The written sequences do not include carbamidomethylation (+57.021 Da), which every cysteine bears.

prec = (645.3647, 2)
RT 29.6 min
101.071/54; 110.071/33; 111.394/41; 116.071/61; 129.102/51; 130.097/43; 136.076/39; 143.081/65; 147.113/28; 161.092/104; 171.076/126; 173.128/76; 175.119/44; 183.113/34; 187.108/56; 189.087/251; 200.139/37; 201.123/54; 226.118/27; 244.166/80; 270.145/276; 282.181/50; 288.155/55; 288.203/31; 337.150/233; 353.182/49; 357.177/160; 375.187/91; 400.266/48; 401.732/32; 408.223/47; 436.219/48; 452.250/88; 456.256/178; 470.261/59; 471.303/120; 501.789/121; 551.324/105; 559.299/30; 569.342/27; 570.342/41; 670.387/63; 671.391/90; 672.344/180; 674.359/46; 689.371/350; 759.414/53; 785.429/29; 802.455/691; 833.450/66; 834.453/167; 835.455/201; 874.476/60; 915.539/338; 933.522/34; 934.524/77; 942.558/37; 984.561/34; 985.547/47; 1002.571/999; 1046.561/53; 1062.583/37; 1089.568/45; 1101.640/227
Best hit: STVSLIW(diox)ARPK
Confidence: fairly confident, 90%
PTMs: dioxidation on W7
Chemical formula: C58H96N16O17
Error: +0.7 ppm
Share of listed intensity explained: 69%
Neutral mass: 1288.715 Da
Residues the ladder does not order: S1-T2
Identified fragments: 129.10: y1-18, 147.11: y1, 161.09: a2, 171.08: b2-18, 173.13: int TV-28, 183.11: int TV-18, 187.11: int VS, 189.09: b2, 201.12: int TV, 244.17: y2, 270.15: b3-18, 288.16: b3, 357.18: b4-18, 375.19: b4, 400.27: y3, 401.73: y6^2, 470.26: b5-18, 471.30: y4, 501.79: y8^2, 551.32: y9^2, 559.30: int IW(diox)AR, 672.34: y5-17, 689.37: y5, 785.43: y6-17, 802.46: y6, 915.54: y7, 984.56: y8-18, 985.55: y8-17, 1002.57: y8, 1046.56: b9, 1101.64: y9

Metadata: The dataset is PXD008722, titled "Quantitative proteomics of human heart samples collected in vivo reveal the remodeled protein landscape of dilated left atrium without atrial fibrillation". Sampled organism(s): Homo sapiens. Experimental condition: material: right atrium biopsy; clinical group: mitral valve regurgitation; fraction: 6. Protease: trypsin. Fragmentation was carried out by HCD, with Q Exactive as the instrument.